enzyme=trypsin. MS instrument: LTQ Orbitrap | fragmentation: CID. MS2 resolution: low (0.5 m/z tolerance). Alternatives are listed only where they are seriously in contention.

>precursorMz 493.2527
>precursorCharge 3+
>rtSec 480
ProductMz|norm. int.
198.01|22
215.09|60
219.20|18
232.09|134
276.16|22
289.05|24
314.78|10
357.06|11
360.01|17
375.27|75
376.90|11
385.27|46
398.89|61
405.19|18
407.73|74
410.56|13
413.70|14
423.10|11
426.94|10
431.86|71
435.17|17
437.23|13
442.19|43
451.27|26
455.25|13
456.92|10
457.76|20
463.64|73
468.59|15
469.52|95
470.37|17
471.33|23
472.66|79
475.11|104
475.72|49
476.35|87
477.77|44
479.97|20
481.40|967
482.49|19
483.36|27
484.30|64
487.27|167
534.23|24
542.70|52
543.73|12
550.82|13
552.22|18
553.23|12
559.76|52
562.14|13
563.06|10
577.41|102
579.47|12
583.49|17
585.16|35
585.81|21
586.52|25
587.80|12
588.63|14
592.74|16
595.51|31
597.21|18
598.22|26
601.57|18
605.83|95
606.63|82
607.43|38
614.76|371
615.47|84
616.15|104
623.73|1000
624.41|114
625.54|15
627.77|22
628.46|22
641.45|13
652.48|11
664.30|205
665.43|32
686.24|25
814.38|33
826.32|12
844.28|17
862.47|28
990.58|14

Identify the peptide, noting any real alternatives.
  AC[Carbamidomethyl]GAKQPTSTTVTR	0.99

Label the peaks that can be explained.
[(232.09, "b2"), (276.16, "y2"), (289.05, "b3"), (375.27, "y3"), (407.73, "b8^2"), (431.86, "y8^2"), (451.27, "b9^2"), (559.76, "y10^2"), (577.41, "y5"), (595.51, "y11^2"), (598.22, "b6-18"), (614.76, "y12-18^2"), (616.15, "b6"), (623.73, "y12^2"), (664.30, "y6"), (665.43, "y6 iso1"), (814.38, "b8"), (862.47, "y8")]

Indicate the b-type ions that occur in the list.
b2, b3, b6, b8 and b9.

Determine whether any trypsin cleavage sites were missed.
1, namely after K5.

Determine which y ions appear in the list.
y2, y3, y5, y6, y8, y10, y11 and y12.

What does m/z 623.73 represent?
m/z 623.73, ion y12^2, the last 12 residues (GAKQPTSTTVTR), charge 2+.